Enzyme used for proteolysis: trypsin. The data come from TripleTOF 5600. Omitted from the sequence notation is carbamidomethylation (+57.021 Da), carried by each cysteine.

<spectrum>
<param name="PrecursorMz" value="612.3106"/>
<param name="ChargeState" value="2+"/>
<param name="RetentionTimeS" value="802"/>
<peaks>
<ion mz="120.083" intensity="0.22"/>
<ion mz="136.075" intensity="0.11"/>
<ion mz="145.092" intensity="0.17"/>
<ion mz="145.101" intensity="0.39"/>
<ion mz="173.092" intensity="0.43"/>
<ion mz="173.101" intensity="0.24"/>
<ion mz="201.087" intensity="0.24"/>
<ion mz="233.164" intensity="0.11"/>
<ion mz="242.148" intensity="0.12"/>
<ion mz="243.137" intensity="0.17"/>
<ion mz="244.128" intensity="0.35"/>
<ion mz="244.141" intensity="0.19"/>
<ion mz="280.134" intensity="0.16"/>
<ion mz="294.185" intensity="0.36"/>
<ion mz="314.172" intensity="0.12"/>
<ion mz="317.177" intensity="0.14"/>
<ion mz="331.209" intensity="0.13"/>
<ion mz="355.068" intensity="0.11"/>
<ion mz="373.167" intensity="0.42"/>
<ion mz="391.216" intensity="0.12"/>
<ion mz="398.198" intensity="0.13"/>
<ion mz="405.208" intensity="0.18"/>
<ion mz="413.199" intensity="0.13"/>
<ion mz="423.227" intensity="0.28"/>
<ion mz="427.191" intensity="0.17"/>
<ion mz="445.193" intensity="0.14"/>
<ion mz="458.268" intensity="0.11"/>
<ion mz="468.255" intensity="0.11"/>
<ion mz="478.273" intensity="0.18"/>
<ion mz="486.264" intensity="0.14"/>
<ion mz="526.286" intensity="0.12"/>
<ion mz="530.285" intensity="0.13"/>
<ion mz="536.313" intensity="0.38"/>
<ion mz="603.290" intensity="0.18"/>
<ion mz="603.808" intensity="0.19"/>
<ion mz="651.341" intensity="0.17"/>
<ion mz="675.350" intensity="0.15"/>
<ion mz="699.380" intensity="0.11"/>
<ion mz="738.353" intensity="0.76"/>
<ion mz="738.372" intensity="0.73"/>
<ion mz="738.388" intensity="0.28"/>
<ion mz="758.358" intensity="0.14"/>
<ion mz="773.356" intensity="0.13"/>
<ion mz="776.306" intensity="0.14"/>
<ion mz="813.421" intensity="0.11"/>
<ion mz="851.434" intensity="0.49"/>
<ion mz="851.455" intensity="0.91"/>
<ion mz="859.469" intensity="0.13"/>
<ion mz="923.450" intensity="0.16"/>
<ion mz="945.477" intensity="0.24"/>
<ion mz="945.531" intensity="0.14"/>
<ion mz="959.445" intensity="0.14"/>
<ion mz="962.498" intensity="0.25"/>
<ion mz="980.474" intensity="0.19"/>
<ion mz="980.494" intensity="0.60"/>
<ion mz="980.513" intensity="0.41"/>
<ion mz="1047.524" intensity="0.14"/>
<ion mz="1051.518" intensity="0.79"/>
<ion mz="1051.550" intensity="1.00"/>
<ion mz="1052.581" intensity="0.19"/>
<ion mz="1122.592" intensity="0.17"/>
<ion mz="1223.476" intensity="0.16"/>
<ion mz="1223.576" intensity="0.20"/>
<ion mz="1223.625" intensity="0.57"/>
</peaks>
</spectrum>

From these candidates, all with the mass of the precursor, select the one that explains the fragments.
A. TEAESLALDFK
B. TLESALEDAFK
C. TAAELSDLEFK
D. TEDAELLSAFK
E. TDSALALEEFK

Chosen: C (TAAELSDLEFK).

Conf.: 99%
What each peak is: 294.185 y_2; 423.227 y_3; 536.313 y_4; 651.341 y_5; 738.372 y_6; 851.455 y_7; 980.494 y_8; 1051.518 y_9; 1122.592 y_10; 173.092 b_2; 244.128 b_3; 373.167 b_4; 486.264 b_5; 405.208 y_3-H2O; 962.498 y_8-H2O; 468.255 b_5-H2O; 603.808 parent-NH3^2+; 1223.625 parent; 314.172 int(AEL); 445.193 int(ELSD); 120.083 immonium F